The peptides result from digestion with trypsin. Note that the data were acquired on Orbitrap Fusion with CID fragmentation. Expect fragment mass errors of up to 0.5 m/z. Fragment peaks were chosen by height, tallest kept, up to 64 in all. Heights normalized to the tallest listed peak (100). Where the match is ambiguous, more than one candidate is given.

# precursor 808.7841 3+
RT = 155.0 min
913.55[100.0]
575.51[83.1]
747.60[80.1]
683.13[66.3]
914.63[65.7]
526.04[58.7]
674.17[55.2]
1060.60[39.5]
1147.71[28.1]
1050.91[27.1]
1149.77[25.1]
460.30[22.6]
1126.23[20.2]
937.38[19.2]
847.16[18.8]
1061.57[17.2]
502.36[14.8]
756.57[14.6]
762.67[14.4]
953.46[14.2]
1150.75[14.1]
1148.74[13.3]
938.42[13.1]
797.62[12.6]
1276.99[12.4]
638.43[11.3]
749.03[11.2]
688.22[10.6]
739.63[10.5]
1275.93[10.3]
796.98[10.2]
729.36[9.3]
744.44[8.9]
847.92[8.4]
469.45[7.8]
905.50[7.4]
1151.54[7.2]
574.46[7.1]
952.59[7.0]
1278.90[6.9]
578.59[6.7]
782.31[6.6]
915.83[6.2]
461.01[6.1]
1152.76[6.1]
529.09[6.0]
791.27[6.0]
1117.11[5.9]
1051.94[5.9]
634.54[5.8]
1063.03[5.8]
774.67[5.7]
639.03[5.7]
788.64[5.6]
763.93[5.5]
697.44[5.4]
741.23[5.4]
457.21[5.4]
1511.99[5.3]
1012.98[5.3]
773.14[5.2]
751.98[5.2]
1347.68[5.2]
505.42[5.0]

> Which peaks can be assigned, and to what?
502.36 y4, 913.55 y8, 457.21 y8^2, 1060.60 y9, 1147.71 y10, 574.46 y10^2, 638.43 y11^2, 688.22 y12^2, 744.44 y13^2, 937.38 b7, 526.04 b8^2, 1149.77 b9, 575.51 b9^2, 683.13 b11^2, 756.57 b12^2, 1347.68 b11-17, 674.17 b11-18^2, 747.60 b12-18^2, 914.63 y8 13C, 938.42 b7 13C, 1061.57 y9 13C, 1148.74 y10 13C, 1150.75 b9 13C

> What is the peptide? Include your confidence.
* (+229.16)-AVESYSALVQSFPNSITLLR (99%)

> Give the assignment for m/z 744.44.
m/z 744.44 is due to y13^2, that is, the last 13 residues (LVQSFPNSITLLR), charge 2+.

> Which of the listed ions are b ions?
b7, b8, b9, b11 and b12.

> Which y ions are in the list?
y4, y8, y9, y10, y11, y12 and y13.

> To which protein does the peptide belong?
TmcB/TmcC TPR repeats domain-containing protein (PAPYR_9427, A0ABQ8U8C6), residues 738 to 757.